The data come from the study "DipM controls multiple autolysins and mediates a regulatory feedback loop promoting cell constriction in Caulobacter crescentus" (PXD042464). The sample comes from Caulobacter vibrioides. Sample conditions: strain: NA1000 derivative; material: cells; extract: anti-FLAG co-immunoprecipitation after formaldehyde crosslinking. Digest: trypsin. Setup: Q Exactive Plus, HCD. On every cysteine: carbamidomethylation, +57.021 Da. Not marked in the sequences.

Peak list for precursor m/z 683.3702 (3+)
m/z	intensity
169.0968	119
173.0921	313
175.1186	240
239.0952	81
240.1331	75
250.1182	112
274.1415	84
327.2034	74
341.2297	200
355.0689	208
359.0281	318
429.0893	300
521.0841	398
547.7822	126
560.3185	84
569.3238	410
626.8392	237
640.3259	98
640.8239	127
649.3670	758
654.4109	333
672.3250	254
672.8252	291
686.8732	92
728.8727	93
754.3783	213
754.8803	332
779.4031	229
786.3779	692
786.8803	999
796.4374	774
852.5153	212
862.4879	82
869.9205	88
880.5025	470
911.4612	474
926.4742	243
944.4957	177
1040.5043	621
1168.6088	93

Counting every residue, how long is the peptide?
It contains 17 residues.

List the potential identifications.
ALRPMLPTKEDFPYTIR, 99%

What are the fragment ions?
175.1186	y1
649.3670	y5
796.4374	y6
911.4612	y7
1040.5043	y8
1168.6088	y9
341.2297	b3
569.3238	b5
880.5025	b8
626.8392	b11^2
779.4031	y6-NH3
560.3185	b10-H2O^2
852.5153	a8
327.2034	internal-PTK

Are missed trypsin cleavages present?
1, after K9.